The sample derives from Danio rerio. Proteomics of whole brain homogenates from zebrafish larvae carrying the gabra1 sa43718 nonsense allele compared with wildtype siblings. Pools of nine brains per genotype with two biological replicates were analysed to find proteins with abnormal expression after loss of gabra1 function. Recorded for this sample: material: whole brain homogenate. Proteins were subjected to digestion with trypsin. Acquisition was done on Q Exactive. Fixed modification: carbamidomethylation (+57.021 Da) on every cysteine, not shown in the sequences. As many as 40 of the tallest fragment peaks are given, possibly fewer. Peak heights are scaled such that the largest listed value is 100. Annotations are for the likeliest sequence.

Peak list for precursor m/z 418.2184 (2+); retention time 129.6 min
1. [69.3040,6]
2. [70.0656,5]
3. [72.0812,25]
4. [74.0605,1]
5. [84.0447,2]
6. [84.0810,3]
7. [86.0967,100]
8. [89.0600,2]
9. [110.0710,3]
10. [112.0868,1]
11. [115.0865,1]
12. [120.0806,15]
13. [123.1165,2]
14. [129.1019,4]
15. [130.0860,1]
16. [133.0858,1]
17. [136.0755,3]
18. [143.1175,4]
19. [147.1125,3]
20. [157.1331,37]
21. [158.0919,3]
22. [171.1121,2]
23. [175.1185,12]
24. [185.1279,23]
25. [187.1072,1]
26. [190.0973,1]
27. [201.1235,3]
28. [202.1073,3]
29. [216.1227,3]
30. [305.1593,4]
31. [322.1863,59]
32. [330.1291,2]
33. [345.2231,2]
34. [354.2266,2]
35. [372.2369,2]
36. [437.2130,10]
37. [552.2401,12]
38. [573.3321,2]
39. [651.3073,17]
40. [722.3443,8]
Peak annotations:
72.0812	imm(V)
86.0967	imm(L/I)
112.0868	imm(R-NH3)
120.0806	imm(F)
143.1175	internal AV-CO
157.1331	a2
158.0919	y1-NH3
171.1121	internal AV
175.1185	y1
185.1279	b2
305.1593	y2-NH3
322.1863	y2
330.1291	internal VDD
437.2130	y3
552.2401	y4
651.3073	y5
722.3443	y6
Interpretation: LAVDDFR
Posterior probability: 0.98
Also possible: none found
Formula: C37H58N10O12; Monoisotopic mass: 834.4236 Da; Backbone bonds with an ion: 6 of 6; Order not fixed by the main ion series: none